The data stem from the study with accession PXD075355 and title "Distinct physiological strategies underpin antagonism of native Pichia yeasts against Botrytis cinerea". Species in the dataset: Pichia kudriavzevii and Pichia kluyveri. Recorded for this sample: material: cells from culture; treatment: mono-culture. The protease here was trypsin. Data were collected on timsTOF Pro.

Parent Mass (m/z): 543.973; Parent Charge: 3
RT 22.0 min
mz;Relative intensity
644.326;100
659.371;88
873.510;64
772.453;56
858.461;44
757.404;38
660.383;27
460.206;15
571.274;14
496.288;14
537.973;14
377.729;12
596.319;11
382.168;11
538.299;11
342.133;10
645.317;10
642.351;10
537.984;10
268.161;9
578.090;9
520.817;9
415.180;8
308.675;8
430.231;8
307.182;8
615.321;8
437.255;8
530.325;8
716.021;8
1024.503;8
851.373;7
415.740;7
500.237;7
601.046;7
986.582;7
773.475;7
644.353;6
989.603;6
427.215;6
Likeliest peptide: TKN(deam)DLAITLENGVLK [very likely]
Mods: deamidation on N3
Formula: C71H124N18O25
Bond coverage: 6 of 14
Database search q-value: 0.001
Protein: Cell wall protein PIR5 (BOH78_2721, A0A099P456)
Position in protein: 181-195
What each peak is: 644.326 = b(6), 659.371 = y(6), 873.510 = y(8), 772.453 = y(7), 858.461 = b(8), 757.404 = b(7), 460.206 = b(4), 537.973 = prec-18^3+, 377.729 = y(7)-18^2+, 538.299 = prec-17^3+, 642.351 = y(6)-17, 415.180 = internal N(deam)DLA, 437.255 = y(8)^2+, 530.325 = y(5), 986.582 = y(9)